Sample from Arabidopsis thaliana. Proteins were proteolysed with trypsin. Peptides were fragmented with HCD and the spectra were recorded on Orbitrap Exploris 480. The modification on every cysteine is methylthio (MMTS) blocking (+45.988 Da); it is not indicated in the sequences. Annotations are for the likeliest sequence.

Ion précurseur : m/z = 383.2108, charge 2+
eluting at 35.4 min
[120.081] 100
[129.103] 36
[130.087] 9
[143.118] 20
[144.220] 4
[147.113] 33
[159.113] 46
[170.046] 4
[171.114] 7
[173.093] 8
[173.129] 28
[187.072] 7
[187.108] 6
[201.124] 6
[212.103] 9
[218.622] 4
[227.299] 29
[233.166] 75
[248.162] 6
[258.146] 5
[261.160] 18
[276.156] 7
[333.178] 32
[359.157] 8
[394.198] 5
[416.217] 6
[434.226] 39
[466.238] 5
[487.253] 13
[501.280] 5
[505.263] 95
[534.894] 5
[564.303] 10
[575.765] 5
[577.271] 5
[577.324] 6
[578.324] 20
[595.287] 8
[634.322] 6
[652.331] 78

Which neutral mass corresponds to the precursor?
764.407 Da; that is (m/z − 1.00728) times 2.

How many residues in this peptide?
It has 7 residues.

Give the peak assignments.
y(1) = 147.11, y(2) = 276.16, y(3) = 333.18, y(4) = 434.23, y(5) = 505.26, y(6) = 652.33, b(2) = 261.16, y(1)-H2O = 129.10, y(1)-NH3 = 130.09, y(2)-H2O = 258.15, y(4)-H2O = 416.22, y(5)-H2O = 487.25, y(6)-H2O = 634.32, a(2) = 233.17, int(AT) = 173.09, int(GE) = 187.07, int(ATGE) = 359.16, immonium F = 120.08

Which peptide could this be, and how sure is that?
1. LFATGEK | confident

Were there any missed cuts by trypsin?
Zero.